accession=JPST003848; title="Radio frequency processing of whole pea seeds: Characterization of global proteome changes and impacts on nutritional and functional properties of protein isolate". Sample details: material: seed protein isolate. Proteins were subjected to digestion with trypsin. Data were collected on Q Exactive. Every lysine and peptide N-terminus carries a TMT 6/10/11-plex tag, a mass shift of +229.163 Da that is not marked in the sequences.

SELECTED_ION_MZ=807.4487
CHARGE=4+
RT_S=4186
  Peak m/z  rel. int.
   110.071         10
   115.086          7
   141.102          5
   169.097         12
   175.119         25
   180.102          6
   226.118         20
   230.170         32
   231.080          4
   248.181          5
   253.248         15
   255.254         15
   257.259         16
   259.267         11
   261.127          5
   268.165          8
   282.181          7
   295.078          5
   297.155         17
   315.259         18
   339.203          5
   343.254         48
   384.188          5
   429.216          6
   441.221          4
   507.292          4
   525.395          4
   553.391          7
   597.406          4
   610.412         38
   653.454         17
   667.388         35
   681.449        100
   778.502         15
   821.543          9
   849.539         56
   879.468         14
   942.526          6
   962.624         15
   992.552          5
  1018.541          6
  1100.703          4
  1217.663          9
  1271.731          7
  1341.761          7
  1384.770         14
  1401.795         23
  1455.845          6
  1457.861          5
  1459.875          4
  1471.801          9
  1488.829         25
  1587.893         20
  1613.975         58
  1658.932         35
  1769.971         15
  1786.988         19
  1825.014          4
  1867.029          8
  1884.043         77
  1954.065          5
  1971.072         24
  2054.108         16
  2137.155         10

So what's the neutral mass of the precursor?
Mass (neutral) 3225.766 Da, computed as (m/z − 1.00728) × 4.

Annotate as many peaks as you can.
681.449 = b5, 1884.043 = y17, 849.539 = b7, 343.254 = b1, 610.412 = b4, 667.388 = y5, 1658.932 = y15, 230.170 = tag ion, 1488.829 = y13, 175.119 = y1, 1971.072 = y18, 1401.795 = y12, 226.118 = int PQ, 1587.893 = y14, 1786.988 = y16, 315.259 = a1, 653.454 = a5, 297.155 = int PQA, 2054.108 = y19-CH4SO, 962.624 = b8, 1769.971 = y16-NH3, 778.502 = b6, 1384.770 = y12-NH3, 879.468 = y7, 169.097 = int AP, 110.071 = Imm-H, 1471.801 = y13-NH3, 821.543 = a7, 1867.029 = y17-NH3, 268.165 = int PLG, 553.391 = b3, 282.181 = int PAL, 942.526 = y17++, 1018.541 = y8-NH3, 429.216 = int PALM[+15.9949], 339.203 = int PLGA, 1954.065 = y18-NH3, 261.127 = int LM[+15.9949], 295.078 = int M[+15.9949]M[+15.9949], 141.102 = int AP-CO, 384.188 = int SPQA, 441.221 = y3, 525.395 = a3, 507.292 = int PLGAPA

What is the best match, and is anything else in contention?
LPLGAPALM[+15.9949]M[+15.9949]SPQAVSPGLVRPDLLHER (0.99)

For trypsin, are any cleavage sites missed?
There are none.

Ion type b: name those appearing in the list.
b1, b3, b4, b5, b6, b7 and b8.

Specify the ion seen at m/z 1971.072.
Peak m/z 1971.072 -> y18: the last 18 residues (SPQAVSPGLVRPDLLHER), charge 1+.

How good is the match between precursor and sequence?
The deviation from the calculated m/z of 807.4465 is +2.7 ppm.